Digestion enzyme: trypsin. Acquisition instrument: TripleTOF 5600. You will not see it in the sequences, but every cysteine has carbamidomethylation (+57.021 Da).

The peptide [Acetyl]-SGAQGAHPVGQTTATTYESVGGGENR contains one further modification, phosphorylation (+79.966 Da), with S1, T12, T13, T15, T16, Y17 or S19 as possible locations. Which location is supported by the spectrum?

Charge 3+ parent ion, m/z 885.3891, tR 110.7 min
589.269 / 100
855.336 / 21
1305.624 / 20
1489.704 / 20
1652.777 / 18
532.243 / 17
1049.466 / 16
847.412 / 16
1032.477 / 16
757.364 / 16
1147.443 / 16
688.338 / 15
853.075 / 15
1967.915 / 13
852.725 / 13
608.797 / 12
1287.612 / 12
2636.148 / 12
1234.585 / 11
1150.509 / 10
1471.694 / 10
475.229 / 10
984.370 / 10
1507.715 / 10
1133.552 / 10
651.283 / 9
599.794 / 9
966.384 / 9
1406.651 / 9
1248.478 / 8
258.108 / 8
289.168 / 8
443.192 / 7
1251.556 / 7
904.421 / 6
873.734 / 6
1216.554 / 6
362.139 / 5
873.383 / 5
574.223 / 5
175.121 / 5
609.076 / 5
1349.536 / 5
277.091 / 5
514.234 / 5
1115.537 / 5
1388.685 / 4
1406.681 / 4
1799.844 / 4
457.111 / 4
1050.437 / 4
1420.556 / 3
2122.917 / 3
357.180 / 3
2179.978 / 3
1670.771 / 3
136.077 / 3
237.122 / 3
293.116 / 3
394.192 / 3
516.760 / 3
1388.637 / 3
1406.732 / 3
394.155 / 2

[Acetyl]-SGAQGAHPVGQTTATTYES[Phospho]VGGGENR, modified at S19. The observation of y8 at 855.336, y9 at 984.370 and b18 at 1799.844 is consistent with S19 and inconsistent with Y17. The observation of y8 at 855.336, y9 at 984.370 and y10 at 1147.443 is consistent with S19 and inconsistent with T16. S19, not T15, is consistent with y8 at 855.336, y9 at 984.370 and y10 at 1147.443.

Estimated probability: 99%
Interpreted peaks:
mz,ion
175.121,y1
289.168,y2
475.229,y4
532.243,y5
589.269,y6
688.338,y7
855.336,y8
984.370,y9
1147.443,y10
574.223,y10²⁺
1248.478,y11
1349.536,y12
1420.556,y13
258.108,b3
443.192,b5
514.234,b6
651.283,b7
847.412,b9
904.421,b10
1032.477,b11
1133.552,b12
1234.585,b13
1305.624,b14
1406.651,b15
1507.715,b16
1670.771,b17
1799.844,b18
2122.917,b21
757.364,y8-H3PO4
966.384,y9-H2O
1049.466,y10-H3PO4
1150.509,y11-H3PO4
1251.556,y12-H3PO4
1115.537,b12-H2O
1216.554,b13-H2O
608.797,b13-H2O²⁺
1287.612,b14-H2O
1388.637,b15-H2O
1489.704,b16-H2O
1652.777,b17-H2O
1967.915,b20-H3PO4
852.725,p-H3PO4³⁺
293.116,internal YE
136.077,immonium Y